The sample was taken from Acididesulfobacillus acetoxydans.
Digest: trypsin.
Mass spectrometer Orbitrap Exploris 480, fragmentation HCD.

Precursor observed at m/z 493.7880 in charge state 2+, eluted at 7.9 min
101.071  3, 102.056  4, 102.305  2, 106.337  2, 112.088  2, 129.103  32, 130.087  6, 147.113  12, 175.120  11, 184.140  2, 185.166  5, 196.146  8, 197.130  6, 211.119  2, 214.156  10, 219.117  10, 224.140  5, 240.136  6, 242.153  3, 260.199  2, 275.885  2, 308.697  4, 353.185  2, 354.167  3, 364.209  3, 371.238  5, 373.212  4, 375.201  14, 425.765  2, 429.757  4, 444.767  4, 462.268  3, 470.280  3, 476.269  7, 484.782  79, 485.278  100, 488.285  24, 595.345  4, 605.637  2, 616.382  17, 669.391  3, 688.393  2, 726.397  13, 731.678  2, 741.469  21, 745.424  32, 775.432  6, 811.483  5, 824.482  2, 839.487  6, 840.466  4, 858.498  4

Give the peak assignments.
175.120 (y1) | 375.201 (y3) | 488.285 (y4) | 616.382 (y5) | 308.697 (y5^2+) | 745.424 (y6) | 373.212 (y6^2+) | 858.498 (y7) | 429.757 (y7^2+) | 242.153 (b2) | 470.280 (y4-H2O) | 364.209 (y6-H2O^2+) | 224.140 (b2-H2O) | 353.185 (b3-H2O) | 354.167 (b3-NH3) | 595.345 (b5-NH3) | 101.071 (a1) | 214.156 (a2) | 484.782 (p-H2O^2+) | 485.278 (p-NH3^2+) | 102.056 (Imm-E) | 112.088 (Imm-R-NH3)

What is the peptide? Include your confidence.
QLEKLAER
Match confidence: 99%

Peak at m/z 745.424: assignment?
At m/z 745.424 the ion is y6, which denotes the last 6 residues (EKLAER), charge 1+.

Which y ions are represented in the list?
y1, y3, y4, y5, y6 and y7.

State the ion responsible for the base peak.
Ion p-NH3^2+ is the peak at m/z 485.278: the whole peptide after loss of ammonia.